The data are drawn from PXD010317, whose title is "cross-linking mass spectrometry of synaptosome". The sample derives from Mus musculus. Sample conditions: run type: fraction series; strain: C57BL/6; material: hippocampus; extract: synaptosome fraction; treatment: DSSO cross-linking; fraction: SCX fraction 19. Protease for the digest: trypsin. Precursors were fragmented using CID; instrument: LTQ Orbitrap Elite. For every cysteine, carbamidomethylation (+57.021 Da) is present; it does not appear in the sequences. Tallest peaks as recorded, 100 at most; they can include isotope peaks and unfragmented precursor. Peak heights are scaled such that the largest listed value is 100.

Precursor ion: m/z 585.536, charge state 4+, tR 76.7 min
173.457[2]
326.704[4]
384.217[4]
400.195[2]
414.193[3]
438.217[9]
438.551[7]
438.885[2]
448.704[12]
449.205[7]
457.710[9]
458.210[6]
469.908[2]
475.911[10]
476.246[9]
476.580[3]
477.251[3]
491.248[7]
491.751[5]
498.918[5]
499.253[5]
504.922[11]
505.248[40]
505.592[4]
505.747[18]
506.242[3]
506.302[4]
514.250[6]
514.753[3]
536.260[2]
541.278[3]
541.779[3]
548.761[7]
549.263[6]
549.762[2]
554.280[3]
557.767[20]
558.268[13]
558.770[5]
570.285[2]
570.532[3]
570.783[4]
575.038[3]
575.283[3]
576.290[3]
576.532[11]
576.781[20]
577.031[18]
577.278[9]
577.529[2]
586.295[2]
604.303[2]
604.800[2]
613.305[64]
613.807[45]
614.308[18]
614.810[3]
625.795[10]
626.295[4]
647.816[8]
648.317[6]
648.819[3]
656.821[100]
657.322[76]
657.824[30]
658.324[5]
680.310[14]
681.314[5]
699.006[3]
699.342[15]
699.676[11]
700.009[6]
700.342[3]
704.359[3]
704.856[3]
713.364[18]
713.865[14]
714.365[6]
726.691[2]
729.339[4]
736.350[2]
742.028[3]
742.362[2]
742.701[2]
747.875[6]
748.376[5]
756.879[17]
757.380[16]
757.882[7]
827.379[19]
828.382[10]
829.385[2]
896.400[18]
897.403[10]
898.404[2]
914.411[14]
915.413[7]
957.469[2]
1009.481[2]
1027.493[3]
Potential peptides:
1. (+43.01)-NLHQSGFSLSGSQADDHIARR 0.80
2. anything else 0.20
Observed mass: 2338.115 Da
Ions assigned: y(12)++ = 656.82, y(12)++ isotope = 657.32, y(11)++ = 613.31, y(11)++ isotope = 613.81, b(9)-H2O++ = 505.25, y(12)++ 2nd isotope = 657.82, b(10)++ = 557.77, b(7) = 827.38, b(9)-H2O++ isotope = 505.75, b(8)-H2O = 896.40, y(13)++ = 713.36, y(11)++ 2nd isotope = 614.31, y(14)++ = 756.88, y(14)++ isotope = 757.38, y(13)++ isotope = 713.87, b(6) = 680.31, b(8) = 914.41, b(10)++ isotope = 558.27, b(8)-H2O++ = 448.70, y(14)+++ = 504.92, b(8)-H2O isotope = 897.40, b(7) isotope = 828.38, y(13)+++ = 475.91, y(12)+++ = 438.22, y(13)+++ isotope = 476.25, b(8)++ = 457.71, y(12)-H2O++ = 647.82, b(8) isotope = 915.41, y(14)++ 2nd isotope = 757.88, b(8)-H2O++ isotope = 449.21, b(10)-H2O++ = 548.76, y(12)+++ isotope = 438.55, b(10)-H2O++ isotope = 549.26, b(8)++ isotope = 458.21, y(14)-H2O++ = 747.88, y(12)-H2O++ isotope = 648.32, y(13)++ 2nd isotope = 714.37, b(9)++ = 514.25, y(12)++ 3rd isotope = 658.32, b(6) isotope = 681.31, b(10)++ 2nd isotope = 558.77, y(14)-H2O++ isotope = 748.38, b(14)++ = 729.34, y(5)++ = 326.70, y(6)++ = 384.22, b(9)++ isotope = 514.75, y(9)++ = 541.28, y(13)-H2O++ = 704.36, b(9) = 1027.49, y(13)+++ 2nd isotope = 476.58, y(9)++ isotope = 541.78, b(7)++ = 414.19, y(12)-H2O++ 2nd isotope = 648.82, y(13)-H2O++ isotope = 704.86, y(11)++ 3rd isotope = 614.81, y(11)-H2O++ = 604.30, y(18)-H2O++ = 957.47, b(7) 2nd isotope = 829.39, b(8)-H2O 2nd isotope = 898.40, y(12)+++ 2nd isotope = 438.89, y(11)-H2O++ isotope = 604.80, b(4) = 536.26, b(10)-H2O++ 2nd isotope = 549.76, b(9)-H2O = 1009.48